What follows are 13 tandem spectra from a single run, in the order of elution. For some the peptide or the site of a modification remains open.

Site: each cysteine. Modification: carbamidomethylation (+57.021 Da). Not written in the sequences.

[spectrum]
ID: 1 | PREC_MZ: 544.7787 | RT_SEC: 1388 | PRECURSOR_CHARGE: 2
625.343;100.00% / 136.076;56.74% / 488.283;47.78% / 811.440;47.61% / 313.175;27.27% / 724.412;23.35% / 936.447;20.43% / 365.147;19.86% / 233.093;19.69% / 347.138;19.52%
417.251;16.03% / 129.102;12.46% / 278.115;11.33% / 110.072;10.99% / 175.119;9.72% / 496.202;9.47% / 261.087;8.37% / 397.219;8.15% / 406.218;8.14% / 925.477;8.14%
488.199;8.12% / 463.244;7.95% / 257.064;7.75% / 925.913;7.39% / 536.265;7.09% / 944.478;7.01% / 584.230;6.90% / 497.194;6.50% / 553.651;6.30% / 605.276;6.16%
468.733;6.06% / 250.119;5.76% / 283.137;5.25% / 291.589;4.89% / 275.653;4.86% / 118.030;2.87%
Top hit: YNSVHAIER (prob. 99%)
Peak labels: 175.12 -> y1+ +R; 417.25 -> y3+ +IE; 488.28 -> y4+ +A; 625.34 -> y5+ +H; 313.18 -> y5++; 724.41 -> y6+ +V; 811.44 -> y7+ +S; 406.22 -> y7++; 925.48 -> y8+ +N; 463.24 -> y8++; 278.12 -> b2+ +YN; 365.15 -> b3+ +S; 397.22 -> y7-H2O++; 261.09 -> b2-NH3+; 347.14 -> b3-H2O+; 250.12 -> a2+; 536.27 -> parent-NH3++; 110.07 -> imm. H; 136.08 -> imm. Y

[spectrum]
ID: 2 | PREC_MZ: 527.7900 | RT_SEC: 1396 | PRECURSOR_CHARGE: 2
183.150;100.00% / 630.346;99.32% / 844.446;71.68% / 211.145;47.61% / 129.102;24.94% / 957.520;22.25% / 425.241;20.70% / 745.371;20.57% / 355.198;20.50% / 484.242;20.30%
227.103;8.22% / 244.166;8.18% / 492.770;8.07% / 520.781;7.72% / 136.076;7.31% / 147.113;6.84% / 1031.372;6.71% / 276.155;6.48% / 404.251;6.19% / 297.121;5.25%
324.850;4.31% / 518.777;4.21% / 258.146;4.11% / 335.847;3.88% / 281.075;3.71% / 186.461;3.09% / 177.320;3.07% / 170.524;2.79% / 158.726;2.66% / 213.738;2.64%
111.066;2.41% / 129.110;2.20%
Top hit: PIVDPEKEK (prob. 90%)
Peak labels: 147.11 -> y1+ +K; 276.16 -> y2+ +E; 404.25 -> y3+ +K; 630.35 -> y5+ +PE; 745.37 -> y6+ +D; 844.45 -> y7+ +V; 957.52 -> y8+ +I; 211.15 -> b2+ +PI; 425.24 -> b4+ +VD; 129.10 -> y1-H2O+; 258.15 -> y2-H2O+; 183.15 -> a2+; 227.10 -> internal-PE; 355.20 -> internal-PEK; 484.24 -> internal-PEKE

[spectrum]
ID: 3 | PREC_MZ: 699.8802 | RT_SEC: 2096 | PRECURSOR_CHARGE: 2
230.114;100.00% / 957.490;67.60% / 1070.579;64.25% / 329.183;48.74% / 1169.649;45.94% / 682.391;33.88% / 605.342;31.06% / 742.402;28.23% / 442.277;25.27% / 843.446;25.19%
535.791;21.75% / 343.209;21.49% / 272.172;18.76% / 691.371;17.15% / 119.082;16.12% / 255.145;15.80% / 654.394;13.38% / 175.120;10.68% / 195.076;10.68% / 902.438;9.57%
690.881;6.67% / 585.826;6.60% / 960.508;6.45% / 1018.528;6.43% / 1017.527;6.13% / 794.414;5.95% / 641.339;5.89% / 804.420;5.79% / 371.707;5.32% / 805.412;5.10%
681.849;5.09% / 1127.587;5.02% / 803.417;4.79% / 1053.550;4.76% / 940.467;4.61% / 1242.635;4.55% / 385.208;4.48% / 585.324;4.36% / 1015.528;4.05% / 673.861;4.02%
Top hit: TQVLNTHYVAPR (prob. 99%)
Peak labels: 175.12 -> y1+ +R; 272.17 -> y2+ +P; 343.21 -> y3+ +A; 442.28 -> y4+ +V; 605.34 -> y5+ +Y; 742.40 -> y6+ +H; 371.71 -> y6++; 843.45 -> y7+ +T; 1070.58 -> y9+ +LN; 535.79 -> y9++; 1169.65 -> y10+ +V; 585.32 -> y10++; 230.11 -> b2+ +TQ; 329.18 -> b3+ +V; 794.41 -> b7+; 957.49 -> b8+ +Y; 1127.59 -> b10+ +VA; 255.15 -> y2-NH3+; 1053.55 -> y9-NH3+; 940.47 -> b8-NH3+; 690.88 -> parent-H2O++; 691.37 -> parent-NH3++

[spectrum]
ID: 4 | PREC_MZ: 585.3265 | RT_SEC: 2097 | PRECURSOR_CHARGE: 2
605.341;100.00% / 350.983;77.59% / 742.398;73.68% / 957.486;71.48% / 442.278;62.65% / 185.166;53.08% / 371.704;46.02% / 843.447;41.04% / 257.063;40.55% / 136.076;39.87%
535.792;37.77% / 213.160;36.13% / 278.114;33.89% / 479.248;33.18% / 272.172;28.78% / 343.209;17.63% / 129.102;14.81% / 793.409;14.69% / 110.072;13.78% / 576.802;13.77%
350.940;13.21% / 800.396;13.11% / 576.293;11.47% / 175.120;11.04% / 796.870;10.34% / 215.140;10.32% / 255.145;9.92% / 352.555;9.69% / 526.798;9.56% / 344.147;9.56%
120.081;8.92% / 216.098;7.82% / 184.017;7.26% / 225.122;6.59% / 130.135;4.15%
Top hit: VLNTHYVAPR (prob. 99%)
Peak labels: 175.12 -> y1+ +R; 272.17 -> y2+ +P; 343.21 -> y3+ +A; 442.28 -> y4+ +V; 605.34 -> y5+ +Y; 742.40 -> y6+ +H; 371.70 -> y6++; 843.45 -> y7+ +T; 957.49 -> y8+ +N; 479.25 -> y8++; 535.79 -> y9++ +L; 213.16 -> b2+ +VL; 255.15 -> y2-NH3+; 185.17 -> a2+; 216.10 -> internal-NT; 110.07 -> imm. H; 136.08 -> imm. Y

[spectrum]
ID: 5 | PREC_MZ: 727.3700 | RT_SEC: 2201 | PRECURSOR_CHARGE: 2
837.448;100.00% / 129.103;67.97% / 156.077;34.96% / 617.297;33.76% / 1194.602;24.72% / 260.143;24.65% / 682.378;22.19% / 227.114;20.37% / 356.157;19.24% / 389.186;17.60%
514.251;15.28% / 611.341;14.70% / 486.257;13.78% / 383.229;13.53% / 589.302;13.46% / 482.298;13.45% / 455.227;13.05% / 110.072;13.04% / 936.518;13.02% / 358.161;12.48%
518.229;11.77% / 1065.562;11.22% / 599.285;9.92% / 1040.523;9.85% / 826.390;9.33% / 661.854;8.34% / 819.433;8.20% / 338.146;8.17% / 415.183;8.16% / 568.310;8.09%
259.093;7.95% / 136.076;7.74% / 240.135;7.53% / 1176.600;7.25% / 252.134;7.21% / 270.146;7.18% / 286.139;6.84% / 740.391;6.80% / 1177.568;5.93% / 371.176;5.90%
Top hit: MKEEVPTALVEAH (prob. 99%)
Peak labels: 156.08 -> y1+ +H; 227.11 -> y2+ +A; 356.16 -> y3+ +E; 455.23 -> y4+ +V; 568.31 -> y5+ +L; 740.39 -> y7+ +TA; 837.45 -> y8+ +P; 936.52 -> y9+ +V; 1065.56 -> y10+ +E; 1194.60 -> y11+ +E; 661.85 -> y12++ +K; 260.14 -> b2+ +MK; 389.19 -> b3+ +E; 518.23 -> b4+ +E; 617.30 -> b5+ +V; 338.15 -> y3-H2O+; 819.43 -> y8-H2O+; 1176.60 -> y11-H2O+; 371.18 -> b3-H2O+; 599.29 -> b5-H2O+; 589.30 -> a5+; 252.13 -> internal-PTA-H2O; 259.09 -> internal-EE; 270.15 -> internal-PTA; 358.16 -> internal-EEV; 383.23 -> internal-PTAL; 482.30 -> internal-PTALV; 486.26 -> internal-KEEV; 611.34 -> internal-PTALVE; 110.07 -> imm. H

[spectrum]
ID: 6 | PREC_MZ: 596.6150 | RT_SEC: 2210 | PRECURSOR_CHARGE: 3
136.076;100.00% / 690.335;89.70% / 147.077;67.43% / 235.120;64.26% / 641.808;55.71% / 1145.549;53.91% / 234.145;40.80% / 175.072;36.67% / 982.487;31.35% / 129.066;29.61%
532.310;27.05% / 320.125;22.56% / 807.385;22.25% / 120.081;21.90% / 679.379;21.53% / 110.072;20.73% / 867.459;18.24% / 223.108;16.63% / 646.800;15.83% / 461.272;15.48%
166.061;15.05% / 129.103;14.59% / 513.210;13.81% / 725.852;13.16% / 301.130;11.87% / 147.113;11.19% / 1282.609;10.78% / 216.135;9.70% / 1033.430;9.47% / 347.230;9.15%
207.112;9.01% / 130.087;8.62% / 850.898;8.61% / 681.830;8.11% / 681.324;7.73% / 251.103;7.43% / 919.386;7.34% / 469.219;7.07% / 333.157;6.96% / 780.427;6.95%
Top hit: SSYAPHYDSTFANISK (prob. 99%)
Peak labels: 147.11 -> y1+ +K; 234.15 -> y2+ +S; 347.23 -> y3+ +I; 461.27 -> y4+ +N; 532.31 -> y5+ +A; 679.38 -> y6+ +F; 780.43 -> y7+ +T; 867.46 -> y8+ +S; 982.49 -> y9+ +D; 1145.55 -> y10+ +Y; 1282.61 -> y11+ +H; 641.81 -> y11++; 690.34 -> y12++ +P; 725.85 -> y13++ +A; 807.39 -> y14++ +Y; 850.90 -> y15++ +S; 175.07 -> b2+ +SS; 129.10 -> y1-H2O+; 130.09 -> y1-NH3+; 216.14 -> y2-H2O+; 681.32 -> y12-H2O++; 320.13 -> b3-H2O+; 147.08 -> a2+; 223.11 -> internal-SY-CO; 235.12 -> internal-PH; 251.10 -> internal-SY; 301.13 -> internal-HY; 333.16 -> internal-FAN; 469.22 -> internal-YAPH; 513.21 -> internal-PHYD; 110.07 -> imm. H; 120.08 -> imm. F; 136.08 -> imm. Y; 681.83 -> y12-H2O++ isotope

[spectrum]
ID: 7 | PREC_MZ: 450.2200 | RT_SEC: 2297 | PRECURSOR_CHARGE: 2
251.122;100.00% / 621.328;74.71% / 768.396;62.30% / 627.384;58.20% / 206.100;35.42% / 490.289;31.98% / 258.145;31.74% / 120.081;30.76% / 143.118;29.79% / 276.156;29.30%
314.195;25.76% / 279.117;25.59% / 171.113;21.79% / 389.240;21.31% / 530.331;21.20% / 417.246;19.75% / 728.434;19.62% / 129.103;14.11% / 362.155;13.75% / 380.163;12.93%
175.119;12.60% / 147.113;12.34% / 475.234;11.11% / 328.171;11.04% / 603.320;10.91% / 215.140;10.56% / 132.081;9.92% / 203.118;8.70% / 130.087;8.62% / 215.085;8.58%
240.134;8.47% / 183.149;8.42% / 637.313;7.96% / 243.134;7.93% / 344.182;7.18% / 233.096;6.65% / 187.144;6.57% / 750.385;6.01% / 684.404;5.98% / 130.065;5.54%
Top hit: MFMTIEK (prob. 90%)
Peak labels: 147.11 -> y1+ +K; 276.16 -> y2+ +E; 389.24 -> y3+ +I; 490.29 -> y4+ +T; 621.33 -> y5+ +M; 768.40 -> y6+ +F; 279.12 -> b2+ +MF; 129.10 -> y1-H2O+; 130.09 -> y1-NH3+; 258.15 -> y2-H2O+; 603.32 -> y5-H2O+; 750.39 -> y6-H2O+; 251.12 -> a2+; 187.14 -> internal-TI-CO; 215.09 -> internal-MT-H2O; 215.14 -> internal-TI; 233.10 -> internal-MT; 243.13 -> internal-IE; 344.18 -> internal-TIE; 362.16 -> internal-FMT-H2O; 380.16 -> internal-FMT; 120.08 -> imm. F

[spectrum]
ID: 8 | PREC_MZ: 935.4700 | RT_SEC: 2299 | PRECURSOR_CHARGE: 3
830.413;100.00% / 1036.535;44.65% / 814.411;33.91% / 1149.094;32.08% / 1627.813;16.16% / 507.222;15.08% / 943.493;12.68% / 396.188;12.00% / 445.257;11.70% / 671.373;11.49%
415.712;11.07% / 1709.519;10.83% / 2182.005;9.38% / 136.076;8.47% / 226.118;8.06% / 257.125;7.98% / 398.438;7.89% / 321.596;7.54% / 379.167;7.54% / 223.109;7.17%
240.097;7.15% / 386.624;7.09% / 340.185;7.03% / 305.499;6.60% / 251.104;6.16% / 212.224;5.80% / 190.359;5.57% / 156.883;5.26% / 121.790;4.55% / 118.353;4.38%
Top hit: YSQQPQPPHLPPQAQYLPSQSQQR at M+1 (prob. 90%)
Peak labels: 830.41 -> y7+; 415.71 -> y7++; 943.49 -> y8+ +L; 1627.81 -> y14+; 814.41 -> y14++; 1036.54 -> y18++; 1149.09 -> y20++ +PQ; 251.10 -> b2+ +YS; 379.17 -> b3+ +Q; 507.22 -> b4+ +Q; 223.11 -> a2+; 226.12 -> internal-QP; 257.13 -> internal-QQ; 445.26 -> internal-PPHL; 136.08 -> imm. Y

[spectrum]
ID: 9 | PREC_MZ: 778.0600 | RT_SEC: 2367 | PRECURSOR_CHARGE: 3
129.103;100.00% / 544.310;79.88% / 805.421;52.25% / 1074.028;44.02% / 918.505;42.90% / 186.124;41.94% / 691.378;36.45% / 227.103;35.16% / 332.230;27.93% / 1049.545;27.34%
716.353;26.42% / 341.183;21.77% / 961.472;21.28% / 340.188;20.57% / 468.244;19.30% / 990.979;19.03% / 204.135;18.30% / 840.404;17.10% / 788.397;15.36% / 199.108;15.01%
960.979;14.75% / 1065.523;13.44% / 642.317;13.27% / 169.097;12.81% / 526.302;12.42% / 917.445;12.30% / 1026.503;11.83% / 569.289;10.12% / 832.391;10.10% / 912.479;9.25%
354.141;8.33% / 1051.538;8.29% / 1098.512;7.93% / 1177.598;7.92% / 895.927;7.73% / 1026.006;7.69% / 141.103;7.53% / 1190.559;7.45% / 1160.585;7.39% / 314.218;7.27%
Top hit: PKTPQQ[Deamidated]TSASQQMLNFPDKGK (prob. 40%); alternatively PKTPQ[Deamidated]QTSASQQMLNFPDKGK (prob. 35%); alternatively PKTPQQTSASQ[Deamidated]QMLNFPDKGK (prob. 10%); alternatively something unlisted (prob. 15%)
The site of the modification is ambiguous.
Peak labels (best match): 204.14 -> y2+ +GK; 332.23 -> y3+ +K; 544.31 -> y5+ +PD; 691.38 -> y6+ +F; 805.42 -> y7+ +N; 918.51 -> y8+ +L; 1049.55 -> y9+ +M; 1177.60 -> y10+ +Q; 341.18 -> b6++; 642.32 -> b12++; 129.10 -> y1-H2O+; 186.12 -> y2-H2O+; 314.22 -> y3-H2O+; 526.30 -> y5-H2O+; 788.40 -> y7-NH3+; 1160.59 -> y10-NH3+; 199.11 -> internal-TP

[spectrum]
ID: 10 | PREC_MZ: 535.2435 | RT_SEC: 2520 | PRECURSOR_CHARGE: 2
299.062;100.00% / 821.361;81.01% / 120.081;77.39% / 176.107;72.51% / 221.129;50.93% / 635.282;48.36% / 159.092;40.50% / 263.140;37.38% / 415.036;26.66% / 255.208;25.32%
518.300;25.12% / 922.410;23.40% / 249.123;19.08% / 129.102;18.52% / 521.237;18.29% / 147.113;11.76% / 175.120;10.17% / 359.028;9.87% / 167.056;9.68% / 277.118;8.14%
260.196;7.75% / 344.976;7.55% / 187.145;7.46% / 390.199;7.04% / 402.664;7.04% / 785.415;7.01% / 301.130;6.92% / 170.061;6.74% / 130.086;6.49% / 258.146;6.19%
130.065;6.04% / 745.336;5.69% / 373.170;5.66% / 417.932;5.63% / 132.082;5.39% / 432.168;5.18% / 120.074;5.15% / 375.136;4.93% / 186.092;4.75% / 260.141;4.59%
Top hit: FTWNMNEK (prob. 99%)
Peak labels: 147.11 -> y1+ +K; 390.20 -> y3+ +NE; 521.24 -> y4+ +M; 635.28 -> y5+ +N; 821.36 -> y6+ +W; 922.41 -> y7+ +T; 249.12 -> b2+ +FT; 129.10 -> y1-H2O+; 130.09 -> y1-NH3+; 258.15 -> y2-H2O+; 373.17 -> y3-NH3+; 221.13 -> a2+; 301.13 -> internal-WN; 375.14 -> internal-MNE; 432.17 -> internal-WNM; 120.08 -> imm. F; 159.09 -> imm. W

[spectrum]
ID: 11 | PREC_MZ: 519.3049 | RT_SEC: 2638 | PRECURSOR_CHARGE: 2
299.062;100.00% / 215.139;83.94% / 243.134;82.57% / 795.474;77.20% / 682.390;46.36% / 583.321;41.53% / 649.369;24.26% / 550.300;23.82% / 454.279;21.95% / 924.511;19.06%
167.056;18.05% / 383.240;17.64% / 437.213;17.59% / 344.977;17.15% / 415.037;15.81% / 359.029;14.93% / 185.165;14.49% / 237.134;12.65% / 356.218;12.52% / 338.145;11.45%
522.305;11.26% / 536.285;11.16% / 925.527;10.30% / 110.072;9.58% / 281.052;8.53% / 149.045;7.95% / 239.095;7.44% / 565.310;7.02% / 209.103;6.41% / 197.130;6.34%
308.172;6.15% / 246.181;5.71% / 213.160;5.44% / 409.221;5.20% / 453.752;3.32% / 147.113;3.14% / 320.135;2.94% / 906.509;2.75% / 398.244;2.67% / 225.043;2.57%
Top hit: LELVEAHVK (prob. 99%)
Peak labels: 147.11 -> y1+ +K; 246.18 -> y2+ +V; 383.24 -> y3+ +H; 454.28 -> y4+ +A; 583.32 -> y5+ +E; 682.39 -> y6+ +V; 795.47 -> y7+ +L; 398.24 -> y7++; 924.51 -> y8+ +E; 243.13 -> b2+ +LE; 356.22 -> b3+ +L; 565.31 -> y5-H2O+; 906.51 -> y8-H2O+; 453.75 -> y8-H2O++; 215.14 -> a2+; 185.17 -> internal-LV-CO; 209.10 -> internal-AH; 213.16 -> internal-LV; 237.13 -> internal-HV; 308.17 -> internal-AHV; 320.14 -> internal-EAH-H2O; 338.15 -> internal-EAH; 437.21 -> internal-VEAH; 110.07 -> imm. H

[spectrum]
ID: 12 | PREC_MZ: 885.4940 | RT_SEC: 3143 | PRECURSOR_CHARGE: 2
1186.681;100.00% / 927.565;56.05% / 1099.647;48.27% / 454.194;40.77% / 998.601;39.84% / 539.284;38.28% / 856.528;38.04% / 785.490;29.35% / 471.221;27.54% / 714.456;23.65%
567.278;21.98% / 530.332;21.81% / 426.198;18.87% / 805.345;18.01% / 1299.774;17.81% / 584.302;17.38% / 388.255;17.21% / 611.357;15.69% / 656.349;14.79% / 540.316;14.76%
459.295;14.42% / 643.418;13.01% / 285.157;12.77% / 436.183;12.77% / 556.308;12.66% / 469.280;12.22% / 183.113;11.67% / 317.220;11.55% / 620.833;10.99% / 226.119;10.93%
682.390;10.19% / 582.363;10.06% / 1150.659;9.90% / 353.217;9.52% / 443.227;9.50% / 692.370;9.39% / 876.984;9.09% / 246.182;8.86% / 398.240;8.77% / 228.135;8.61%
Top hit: IGEGNLSTAAAAALAAAAVK (prob. 99%)
Peak labels: 246.18 -> y2+ +VK; 317.22 -> y3+ +A; 388.26 -> y4+ +A; 459.30 -> y5+ +A; 530.33 -> y6+ +A; 643.42 -> y7+ +L; 714.46 -> y8+ +A; 785.49 -> y9+ +A; 856.53 -> y10+ +A; 927.57 -> y11+ +A; 998.60 -> y12+ +A; 1099.65 -> y13+ +T; 1186.68 -> y14+ +S; 1299.77 -> y15+ +L; 471.22 -> b5+; 584.30 -> b6+ +L; 454.19 -> b5-NH3+; 567.28 -> b6-NH3+; 443.23 -> a5+; 556.31 -> a6+; 876.98 -> parent-NH3++; 228.14 -> internal-NL; 285.16 -> internal-GNL

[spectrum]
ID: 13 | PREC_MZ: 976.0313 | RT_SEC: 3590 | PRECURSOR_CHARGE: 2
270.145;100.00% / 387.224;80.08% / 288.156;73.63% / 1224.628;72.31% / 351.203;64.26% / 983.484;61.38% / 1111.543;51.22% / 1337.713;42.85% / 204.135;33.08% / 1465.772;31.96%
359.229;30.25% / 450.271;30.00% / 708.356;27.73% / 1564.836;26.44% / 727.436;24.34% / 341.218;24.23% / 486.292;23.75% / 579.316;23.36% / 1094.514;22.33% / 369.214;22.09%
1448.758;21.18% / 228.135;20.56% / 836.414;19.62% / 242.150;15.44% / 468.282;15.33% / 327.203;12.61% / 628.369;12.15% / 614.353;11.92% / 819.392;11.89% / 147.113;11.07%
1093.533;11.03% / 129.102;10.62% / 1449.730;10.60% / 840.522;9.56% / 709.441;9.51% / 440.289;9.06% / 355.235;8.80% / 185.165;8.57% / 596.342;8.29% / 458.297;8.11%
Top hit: SSLVVQLLQFQEEVFGK (prob. 99%)
Peak labels: 147.11 -> y1+ +K; 204.14 -> y2+ +G; 351.20 -> y3+ +F; 450.27 -> y4+ +V; 579.32 -> y5+ +E; 708.36 -> y6+ +E; 836.41 -> y7+ +Q; 983.48 -> y8+ +F; 1111.54 -> y9+ +Q; 1224.63 -> y10+ +L; 1337.71 -> y11+ +L; 1465.77 -> y12+ +Q; 1564.84 -> y13+ +V; 288.16 -> b3+ +SSL; 387.22 -> b4+ +V; 486.29 -> b5+ +V; 614.35 -> b6+ +Q; 727.44 -> b7+ +L; 840.52 -> b8+ +L; 129.10 -> y1-H2O+; 819.39 -> y7-NH3+; 1093.53 -> y9-H2O+; 1094.51 -> y9-NH3+; 270.15 -> b3-H2O+; 369.21 -> b4-H2O+; 468.28 -> b5-H2O+; 596.34 -> b6-H2O+; 359.23 -> a4+; 458.30 -> a5+; 228.14 -> internal-VQ; 242.15 -> internal-QL; 327.20 -> internal-VVQ; 341.22 -> internal-VQL; 355.24 -> internal-QLL; 440.29 -> internal-LVVQ

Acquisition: Sampled organism(s): Homo sapiens. The technique used to fragment the peptides was HCD.